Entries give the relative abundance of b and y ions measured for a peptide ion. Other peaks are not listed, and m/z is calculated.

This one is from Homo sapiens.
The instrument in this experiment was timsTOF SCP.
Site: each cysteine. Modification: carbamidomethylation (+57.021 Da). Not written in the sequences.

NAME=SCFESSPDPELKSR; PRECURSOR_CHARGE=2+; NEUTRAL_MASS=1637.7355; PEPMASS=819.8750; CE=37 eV
1) 248.07 = 43 [b2+]
2) 262.15 = 22 [y2+]
3) 390.25 = 23 [y3+]
4) 395.14 = 33 [b3+]
5) 503.33 = 27 [y4+]
6) 524.18 = 56 [b4+]
7) 611.21 = 27 [b5+]
8) 632.37 = 29 [y5+]
9) 698.24 = 26 [b6+]
10) 729.43 = 100 [y6+]
11) 844.45 = 20 [y7+]
12) 910.32 = 12 [b8+]
13) 941.51 = 26 [y8+]
14) 1028.54 = 21 [y9+]
15) 1115.57 = 10 [y10+]
16) 1244.61 = 10 [y11+]
17) 1249.50 = 36 [b11+]

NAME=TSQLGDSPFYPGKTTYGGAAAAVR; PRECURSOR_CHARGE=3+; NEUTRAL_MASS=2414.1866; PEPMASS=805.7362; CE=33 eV
1) 317.15 = 82 [b3+]
2) 345.22 = 20 [y3+]
3) 416.26 = 38 [y4+]
4) 418.22 = 32 [y9++]
5) 430.23 = 91 [b4+]
6) 487.25 = 27 [b5+]
7) 487.30 = 63 [y5+]
8) 519.27 = 38 [y11++]
9) 558.34 = 11 [y6+]
10) 583.32 = 27 [y12++]
11) 602.28 = 44 [b6+]
12) 611.83 = 54 [y13++]
13) 615.36 = 56 [y7+]
14) 660.36 = 48 [y14++]
15) 672.38 = 34 [y8+]
16) 689.31 = 17 [b7+]
17) 741.89 = 35 [y15++]
18) 790.88 = 29 [b15++]
19) 815.42 = 26 [y16++]
20) 835.44 = 23 [y9+]
21) 863.95 = 31 [y17++]
22) 872.41 = 35 [b16++]
23) 907.47 = 26 [y18++]
24) 933.43 = 10 [b9+]
25) 936.49 = 29 [y10+]
26) 964.98 = 26 [y19++]
27) 993.49 = 100 [y20++]
28) 1037.54 = 48 [y11+]
29) 1050.03 = 26 [y21++]
30) 1096.49 = 19 [b10+]
31) 1319.71 = 7 [y14+]

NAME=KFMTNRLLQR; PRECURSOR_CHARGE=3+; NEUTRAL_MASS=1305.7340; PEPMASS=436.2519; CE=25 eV
1) 303.18 = 10 [y2+]
2) 400.25 = 7 [y6++]
3) 407.21 = 14 [b3+]
4) 416.26 = 12 [y3+]
5) 446.25 = 5 [b7++]
6) 450.77 = 15 [y7++]
7) 508.26 = 8 [b4+]
8) 516.29 = 48 [y8++]
9) 529.35 = 18 [y4+]
10) 589.83 = 100 [y9++]
11) 622.30 = 6 [b5+]
12) 799.49 = 11 [y6+]

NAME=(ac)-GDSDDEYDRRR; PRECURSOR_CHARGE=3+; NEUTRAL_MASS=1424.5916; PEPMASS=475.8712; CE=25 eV
1) 244.16 = 100 [y3++]
2) 331.22 = 66 [y2+]
3) 447.73 = 99 [y6++]
4) 487.32 = 55 [y3+]
5) 505.24 = 38 [y7++]
6) 562.76 = 86 [y8++]
7) 606.27 = 84 [y9++]
8) 661.19 = 50 [b6+]
9) 663.79 = 74 [y10++]

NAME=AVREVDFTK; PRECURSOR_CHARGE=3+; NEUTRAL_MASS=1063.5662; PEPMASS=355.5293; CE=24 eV
1) 248.16 = 71 [y2+]
2) 305.17 = 42 [y5++]
3) 327.21 = 87 [b3+]
4) 395.23 = 22 [y3+]
5) 447.74 = 69 [y7++]
6) 456.26 = 38 [b4+]
7) 497.27 = 100 [y8++]
8) 510.26 = 58 [y4+]
9) 555.32 = 70 [b5+]
10) 670.35 = 49 [b6+]
11) 738.37 = 26 [y6+]
12) 817.42 = 63 [b7+]